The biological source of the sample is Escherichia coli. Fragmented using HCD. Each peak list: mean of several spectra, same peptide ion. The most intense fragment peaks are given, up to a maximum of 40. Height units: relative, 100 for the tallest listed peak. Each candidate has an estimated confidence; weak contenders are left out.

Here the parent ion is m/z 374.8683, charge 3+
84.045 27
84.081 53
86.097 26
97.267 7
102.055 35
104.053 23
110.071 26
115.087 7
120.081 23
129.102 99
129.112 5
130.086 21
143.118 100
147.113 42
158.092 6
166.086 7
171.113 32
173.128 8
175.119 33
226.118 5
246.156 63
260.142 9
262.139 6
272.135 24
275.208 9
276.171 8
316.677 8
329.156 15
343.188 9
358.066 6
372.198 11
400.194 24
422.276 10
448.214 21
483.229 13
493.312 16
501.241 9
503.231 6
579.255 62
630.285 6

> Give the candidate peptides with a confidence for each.
RN(deam)GATEAFKK
Est. probability: 99%
Alternative assignments: none

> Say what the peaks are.
147.113: y1
275.208: y2
422.276: y3
493.312: y4
272.135: b2
329.156: b3
400.194: b4
501.241: b5
630.285: b6
129.102: y1-H2O
130.086: y1-NH3
483.229: b5-H2O
129.112: a1
372.198: a4
84.045: imm(E-H2O)
84.081: imm(K-NH3)
102.055: imm(E)
120.081: imm(F)

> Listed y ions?
y1, y2, y3 and y4.

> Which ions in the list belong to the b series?
b2, b3, b4, b5 and b6.